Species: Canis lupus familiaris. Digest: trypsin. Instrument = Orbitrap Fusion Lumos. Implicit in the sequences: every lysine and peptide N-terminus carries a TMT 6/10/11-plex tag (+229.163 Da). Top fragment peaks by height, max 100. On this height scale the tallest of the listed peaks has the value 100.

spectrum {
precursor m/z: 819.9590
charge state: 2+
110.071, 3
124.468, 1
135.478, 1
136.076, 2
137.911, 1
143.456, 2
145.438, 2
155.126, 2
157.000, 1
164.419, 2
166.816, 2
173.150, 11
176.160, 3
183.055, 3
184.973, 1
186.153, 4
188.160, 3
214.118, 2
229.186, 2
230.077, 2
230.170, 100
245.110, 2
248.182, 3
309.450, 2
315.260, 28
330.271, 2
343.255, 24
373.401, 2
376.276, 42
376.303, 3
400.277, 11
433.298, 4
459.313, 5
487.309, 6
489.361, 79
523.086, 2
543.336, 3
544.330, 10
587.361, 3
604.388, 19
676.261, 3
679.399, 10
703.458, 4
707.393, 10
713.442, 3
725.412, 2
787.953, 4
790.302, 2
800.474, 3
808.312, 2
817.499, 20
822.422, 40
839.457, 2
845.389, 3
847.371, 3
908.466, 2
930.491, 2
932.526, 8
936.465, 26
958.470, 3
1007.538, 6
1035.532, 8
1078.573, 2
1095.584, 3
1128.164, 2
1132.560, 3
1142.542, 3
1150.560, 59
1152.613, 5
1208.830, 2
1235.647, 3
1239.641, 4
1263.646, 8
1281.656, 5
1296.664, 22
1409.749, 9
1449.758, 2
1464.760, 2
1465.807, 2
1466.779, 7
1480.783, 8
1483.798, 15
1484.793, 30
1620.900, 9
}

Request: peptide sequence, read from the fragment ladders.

Taking the precursor at m/z 819.9590 with its charge of 2+, we get a neutral mass of 1637.903 Da.

Start at 19.018 (water plus a proton) and follow the y series from the C-terminus:
y1 376.276: +357.258 = K(+229.16)
y2 489.361: +113.085 = L/I
y3 604.388: +115.027 = D
y4 703.458: +99.070 = V
y5 817.499: +114.041 = N
y6 932.526: +115.027 = D
y7 1095.584: +163.058 = Y
y8 1152.613: +57.029 = G
y9 1239.641: +87.028 = S
y10 1296.664: +57.023 = G
Mass difference, last y ion to MH+: 342.25 = L/I with the terminal +229.16

Take a proton (1.007) as the start and read the b series from the N-terminus:
b1 343.255: +342.248 = L/I with the terminal +229.16
b2 400.277: +57.022 = G
b3 487.309: +87.032 = S
b4 544.330: +57.021 = G
b5 707.393: +163.063 = Y
b6 822.422: +115.029 = D
b7 936.465: +114.043 = N
b8 1035.532: +99.067 = V
b9 1150.560: +115.028 = D
b10 1263.646: +113.086 = L/I
From the last b ion to the whole peptide (MH+, less water): 357.25 = K(+229.16)

For the matched peptide, IGSGYDNVDIK, the calculated mass is 1637.903 Da. These steps cannot tell L from I.

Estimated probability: 99%
Marked peaks: 136.076: Imm-Y; 214.118: int. NV; 230.077: int. DN; 230.170: tag ion; 315.260: a1; 343.255: b1; 376.276: y1; 400.277: b2; 459.313: a3; 487.309: b3; 489.361: y2; 544.330: b4; 587.361: y3-NH3; 604.388: y3; 679.399: a5; 703.458: y4; 707.393: b5; 800.474: y5-NH3; 817.499: y5; 822.422: b6; 908.466: a7; 932.526: y6; 936.465: b7; 1007.538: a8; 1035.532: b8; 1078.573: y7-NH3; 1095.584: y7; 1132.560: b9-H2O; 1150.560: b9; 1152.613: y8; 1235.647: a10; 1239.641: y9; 1263.646: b10; 1296.664: y10